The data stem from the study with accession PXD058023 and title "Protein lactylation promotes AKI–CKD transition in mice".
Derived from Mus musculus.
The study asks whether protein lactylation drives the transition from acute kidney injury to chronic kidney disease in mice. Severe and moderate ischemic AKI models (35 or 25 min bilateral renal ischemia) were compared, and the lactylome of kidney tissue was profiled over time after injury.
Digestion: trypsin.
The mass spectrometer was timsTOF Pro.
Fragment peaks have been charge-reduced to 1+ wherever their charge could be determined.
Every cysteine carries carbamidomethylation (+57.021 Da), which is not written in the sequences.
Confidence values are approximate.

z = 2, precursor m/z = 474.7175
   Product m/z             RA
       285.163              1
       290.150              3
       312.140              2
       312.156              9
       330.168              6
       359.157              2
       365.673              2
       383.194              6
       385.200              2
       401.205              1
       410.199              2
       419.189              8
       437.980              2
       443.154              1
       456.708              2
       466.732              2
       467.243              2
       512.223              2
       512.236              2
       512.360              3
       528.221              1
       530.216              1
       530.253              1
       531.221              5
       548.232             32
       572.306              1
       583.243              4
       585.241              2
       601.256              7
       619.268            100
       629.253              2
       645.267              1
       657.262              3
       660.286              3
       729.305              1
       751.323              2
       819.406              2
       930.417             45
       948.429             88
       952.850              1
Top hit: EK[+72.0211]AEEDR
Confidence: 75%
Alternative assignments: none
Measured neutral mass: 947.420 Da
Explained peaks:
290.150  y2+
419.189  y3+
548.232  y4+
619.268  y5+
410.199  y6++
330.168  b2+
401.205  b3+
530.253  b4+
530.216  y4-H2O+
601.256  y5-H2O+
312.156  b2-H2O+
383.194  b3-H2O+
512.236  b4-H2O+
948.429  p+